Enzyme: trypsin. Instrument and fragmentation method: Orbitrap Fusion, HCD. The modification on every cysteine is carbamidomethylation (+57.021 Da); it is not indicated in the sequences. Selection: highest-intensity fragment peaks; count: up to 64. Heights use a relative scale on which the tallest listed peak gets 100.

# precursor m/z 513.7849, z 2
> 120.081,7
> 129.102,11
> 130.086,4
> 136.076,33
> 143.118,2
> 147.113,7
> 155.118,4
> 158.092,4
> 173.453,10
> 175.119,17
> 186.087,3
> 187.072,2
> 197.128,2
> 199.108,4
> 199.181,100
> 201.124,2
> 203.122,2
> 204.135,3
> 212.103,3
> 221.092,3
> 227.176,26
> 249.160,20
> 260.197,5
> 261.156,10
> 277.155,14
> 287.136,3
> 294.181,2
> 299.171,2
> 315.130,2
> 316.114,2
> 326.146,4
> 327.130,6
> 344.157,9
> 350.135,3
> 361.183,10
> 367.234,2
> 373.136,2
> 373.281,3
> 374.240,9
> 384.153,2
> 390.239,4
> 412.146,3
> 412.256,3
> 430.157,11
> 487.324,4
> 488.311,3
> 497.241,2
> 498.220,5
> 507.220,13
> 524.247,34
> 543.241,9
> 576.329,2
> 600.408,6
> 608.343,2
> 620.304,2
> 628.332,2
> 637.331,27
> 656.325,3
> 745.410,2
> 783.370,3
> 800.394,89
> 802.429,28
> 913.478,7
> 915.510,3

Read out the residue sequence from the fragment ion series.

The 2+ precursor ion, m/z 513.7849, has neutral mass 1025.555 Da.

From a start of water plus a proton (19.018), the y ions read from the C-terminal end:
y1 175.119: +156.101 = R
y? 361.183: +186.064 = a gap, perhaps W, or A + D, or E + G
y? 524.247: +163.064 = Y
y? 637.331: +113.084 = L/I
y? 800.394: +163.063 = Y
y? 913.478: +113.084 = L/I
Step from the last y ion to MH+: 113.08 = L/I

b-ion ladder, read starting at the N-terminus, from a single proton (1.007):
b2 227.176: +226.169 = a mass that would fit L/I + L/I
b3 390.239: +163.063 = Y

Putting the steps together: LLYLY[186.064 Da]R. This is not a full sequence. I and L are not distinguished.

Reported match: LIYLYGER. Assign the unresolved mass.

- GE: calculated 186.064, observed 186.064
Total: 1025.555 Da calculated, 1025.555 Da from the precursor.

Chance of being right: 99%
Matched peaks: 199.18 a2, 800.39 y6, 524.25 y4, 136.08 Y immonium, 637.33 y5, 227.18 b2, 249.16 int. IY-CO, 175.12 y1, 277.16 int. IY, 507.22 y4-NH3, 361.18 y3, 344.16 y3-NH3, 913.48 y7, 390.24 b3, 158.09 y1-NH3, 783.37 y6-NH3, 287.14 y2-NH3, 221.09 int. YG, 350.14 int. YGE, 497.24 int. YLYG, 187.07 int. GE, 620.30 y5-NH3
Likely interfering peptide: KSPVPNDSIIIIGGK (3+), giving 147.11 y1, 204.14 y2, 261.16 y3, 374.24 y4, 412.26 b4, 487.32 y5, 600.41 y6